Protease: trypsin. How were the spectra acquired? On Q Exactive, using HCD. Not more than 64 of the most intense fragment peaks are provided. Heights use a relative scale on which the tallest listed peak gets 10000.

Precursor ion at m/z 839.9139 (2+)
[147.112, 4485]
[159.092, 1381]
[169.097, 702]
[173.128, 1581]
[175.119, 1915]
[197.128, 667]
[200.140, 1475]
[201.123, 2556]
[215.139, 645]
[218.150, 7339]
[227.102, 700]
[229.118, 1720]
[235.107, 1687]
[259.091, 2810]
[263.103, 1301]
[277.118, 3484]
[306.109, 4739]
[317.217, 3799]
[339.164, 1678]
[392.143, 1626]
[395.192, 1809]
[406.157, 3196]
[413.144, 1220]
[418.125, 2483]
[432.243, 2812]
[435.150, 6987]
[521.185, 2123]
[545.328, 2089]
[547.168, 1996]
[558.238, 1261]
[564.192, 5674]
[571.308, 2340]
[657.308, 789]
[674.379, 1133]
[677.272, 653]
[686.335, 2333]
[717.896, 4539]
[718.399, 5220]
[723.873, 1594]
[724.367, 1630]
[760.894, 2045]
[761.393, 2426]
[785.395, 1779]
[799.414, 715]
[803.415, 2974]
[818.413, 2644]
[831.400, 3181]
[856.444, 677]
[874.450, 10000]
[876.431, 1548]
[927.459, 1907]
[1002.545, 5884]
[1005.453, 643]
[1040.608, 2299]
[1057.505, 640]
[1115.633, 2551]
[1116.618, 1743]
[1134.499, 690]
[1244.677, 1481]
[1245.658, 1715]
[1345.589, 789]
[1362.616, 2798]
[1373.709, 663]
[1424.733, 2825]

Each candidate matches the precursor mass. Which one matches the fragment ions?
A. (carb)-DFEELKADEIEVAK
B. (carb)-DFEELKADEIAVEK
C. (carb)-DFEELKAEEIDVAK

C; (carb)-DFEELKAEEIDVAK. Compare the matched b and y ions: 15 for A, 12 for B and 20 for C.

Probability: 0.90
Peak annotations: 147.112 is y_1, 200.140 is y_2-18, 201.123 is y_2-17, 218.150 is y_2, 229.118 is int ID, 259.091 is int EE, 277.118 is int FE, 306.109 is b_2, 317.217 is y_3, 406.157 is int FEE, 432.243 is y_4, 435.150 is b_3, 545.328 is y_5, 564.192 is b_4, 674.379 is y_6, 677.272 is b_5, 760.894 is y_13^2, 761.393 is y_13^2 isotope, 785.395 is y_7-18, 803.415 is y_7, 831.400 is prec-17^2, 856.444 is y_8-18, 874.450 is y_8, 1002.545 is y_9, 1005.453 is b_8, 1115.633 is y_10, 1134.499 is b_9, 1244.677 is y_11, 1345.589 is b_11-17, 1362.616 is b_11, 1373.709 is y_12